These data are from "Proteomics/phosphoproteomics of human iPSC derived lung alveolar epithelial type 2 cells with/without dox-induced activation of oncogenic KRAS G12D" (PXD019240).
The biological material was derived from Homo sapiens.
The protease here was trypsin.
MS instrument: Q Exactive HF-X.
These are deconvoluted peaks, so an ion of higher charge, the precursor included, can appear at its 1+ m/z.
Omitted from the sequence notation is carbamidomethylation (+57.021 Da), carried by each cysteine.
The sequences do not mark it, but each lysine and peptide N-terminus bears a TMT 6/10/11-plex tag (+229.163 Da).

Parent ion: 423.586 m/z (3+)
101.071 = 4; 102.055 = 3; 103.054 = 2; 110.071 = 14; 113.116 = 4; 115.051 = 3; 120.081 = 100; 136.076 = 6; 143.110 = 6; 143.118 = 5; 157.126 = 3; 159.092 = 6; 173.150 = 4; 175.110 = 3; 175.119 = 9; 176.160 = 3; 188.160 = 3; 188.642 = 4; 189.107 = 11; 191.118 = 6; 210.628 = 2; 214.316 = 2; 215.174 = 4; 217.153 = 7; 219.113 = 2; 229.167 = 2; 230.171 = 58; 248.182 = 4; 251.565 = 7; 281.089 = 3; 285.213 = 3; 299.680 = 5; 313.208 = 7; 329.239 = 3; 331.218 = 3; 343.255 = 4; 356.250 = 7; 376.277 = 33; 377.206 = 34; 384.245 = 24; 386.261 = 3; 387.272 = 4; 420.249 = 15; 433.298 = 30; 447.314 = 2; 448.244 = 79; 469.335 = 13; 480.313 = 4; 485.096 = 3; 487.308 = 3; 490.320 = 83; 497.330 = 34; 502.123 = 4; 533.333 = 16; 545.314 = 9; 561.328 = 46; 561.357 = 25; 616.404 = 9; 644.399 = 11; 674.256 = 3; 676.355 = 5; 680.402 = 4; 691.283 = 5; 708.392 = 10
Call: M[Oxidation]ALFAGGK (confidence 99%)
Chemical formula: C52[13C]8H99N11[15N]2O14S
Calculated mass: 1267.7364 Da
Backbone bonds with an ion: 7 of 7
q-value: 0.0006
From protein: Transmembrane emp24 domain-containing protein 4 (TMED4, Q7Z7H5)
Organism: Homo sapiens
Measured neutral mass: 1267.736 Da
Stretches of unproven order: none
Peak annotations:
101.071 = 4 <unknown>; 102.055 = 3 <unknown>; 103.054 = 2 <unknown>; 110.071 = 14 <unknown>; 113.116 = 4 <unknown>; 115.051 = 3 <int GG>; 120.081 = 100 <immonium F>; 136.076 = 6 <unknown>; 143.110 = 6 <unknown>; 143.118 = 5 <unknown>; 157.126 = 3 <unknown>; 159.092 = 6 <unknown>; 173.150 = 4 <unknown>; 175.110 = 3 <unknown>; 175.119 = 9 <unknown>; 176.160 = 3 <unknown>; 188.160 = 3 <unknown>; 188.642 = 4 <y1++>; 189.107 = 11 <unknown>; 191.118 = 6 <int FA-CO>; 210.628 = 2 <unknown>; 214.316 = 2 <unknown>; 215.174 = 4 <unknown>; 217.153 = 7 <y2++>; 219.113 = 2 <int FA>; 229.167 = 2 <unknown>; 230.171 = 58 <cleaved tag>; 248.182 = 4 <unknown>; 251.565 = 7 <unknown>; 281.089 = 3 <unknown>; 285.213 = 3 <unknown>; 299.680 = 5 <unknown>; 313.208 = 7 <unknown>; 329.239 = 3 <unknown>; 331.218 = 3 <unknown>; 343.255 = 4 <unknown>; 356.250 = 7 <unknown>; 376.277 = 33 <y1>; 377.206 = 34 <b1>; 384.245 = 24 <b2-CH4SO>; 386.261 = 3 <unknown>; 387.272 = 4 <unknown>; 420.249 = 15 <a2>; 433.298 = 30 <y2>; 447.314 = 2 <unknown>; 448.244 = 79 <b2>; 469.335 = 13 <unknown>; 480.313 = 4 <unknown>; 485.096 = 3 <unknown>; 487.308 = 3 <unknown>; 490.320 = 83 <y3>; 497.330 = 34 <b3-CH4SO>; 502.123 = 4 <unknown>; 533.333 = 16 <a3>; 545.314 = 9 <unknown>; 561.328 = 46 <b3>; 561.357 = 25 <y4>; 616.404 = 9 <unknown>; 644.399 = 11 <b4-CH4SO>; 674.256 = 3 <unknown>; 676.355 = 5 <unknown>; 680.402 = 4 <a4>; 691.283 = 5 <unknown>; 708.392 = 10 <b4>